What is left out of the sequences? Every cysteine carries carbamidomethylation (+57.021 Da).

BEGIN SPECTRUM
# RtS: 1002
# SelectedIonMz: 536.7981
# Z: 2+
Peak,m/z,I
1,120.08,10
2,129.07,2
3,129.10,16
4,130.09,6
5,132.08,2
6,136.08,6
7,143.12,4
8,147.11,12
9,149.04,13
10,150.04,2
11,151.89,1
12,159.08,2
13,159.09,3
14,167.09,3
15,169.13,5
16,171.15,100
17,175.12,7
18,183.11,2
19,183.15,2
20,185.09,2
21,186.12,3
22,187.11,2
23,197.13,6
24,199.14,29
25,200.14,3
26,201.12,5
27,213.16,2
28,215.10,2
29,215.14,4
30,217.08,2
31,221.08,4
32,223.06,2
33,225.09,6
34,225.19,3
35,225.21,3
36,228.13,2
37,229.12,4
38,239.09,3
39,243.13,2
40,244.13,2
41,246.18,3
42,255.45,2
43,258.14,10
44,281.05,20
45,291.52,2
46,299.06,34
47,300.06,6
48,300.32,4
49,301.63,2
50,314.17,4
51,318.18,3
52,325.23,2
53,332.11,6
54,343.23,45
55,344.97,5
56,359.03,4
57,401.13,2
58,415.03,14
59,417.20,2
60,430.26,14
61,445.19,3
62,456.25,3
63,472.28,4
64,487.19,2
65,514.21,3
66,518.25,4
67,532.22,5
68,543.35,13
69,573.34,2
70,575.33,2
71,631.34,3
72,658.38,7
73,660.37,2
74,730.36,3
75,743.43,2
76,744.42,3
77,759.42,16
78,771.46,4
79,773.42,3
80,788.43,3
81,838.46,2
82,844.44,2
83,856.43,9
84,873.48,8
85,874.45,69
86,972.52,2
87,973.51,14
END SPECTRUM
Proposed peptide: VVDTDLSPVK
Certainty: almost certain, 99%
Precursor error: +0.4 ppm; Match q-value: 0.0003; Measured neutral mass: 1071.582 Da
Ions assigned:
171.15  a(2)
874.45  y(8)
343.23  y(3)
199.14  b(2)
129.10  y(1)-H2O
759.42  y(7)
430.26  y(4)
973.51  y(9)
543.35  y(5)
147.11  y(1)
856.43  y(8)-H2O
658.38  y(6)
332.11  internal DTD
130.09  y(1)-NH3
197.13  internal PV
169.13  internal PV-CO
201.12  internal LS
229.12  internal DL
314.17  b(3)
445.19  internal DTDL
730.36  b(7)
246.18  y(2)
183.11  internal LS-H2O
185.09  internal SP
217.08  internal DT
215.10  internal VD
187.11  internal VD-CO
417.20  internal TDLS

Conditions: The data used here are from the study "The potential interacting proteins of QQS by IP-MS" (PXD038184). The specimen is from Arabidopsis thaliana. Sample conditions: material: anthers; time: flower stage 12-15; extract: immunoprecipitate. Peptides were generated by digestion with trypsin. The mass spectrometer used was LTQ, with HCD as the fragmentation method.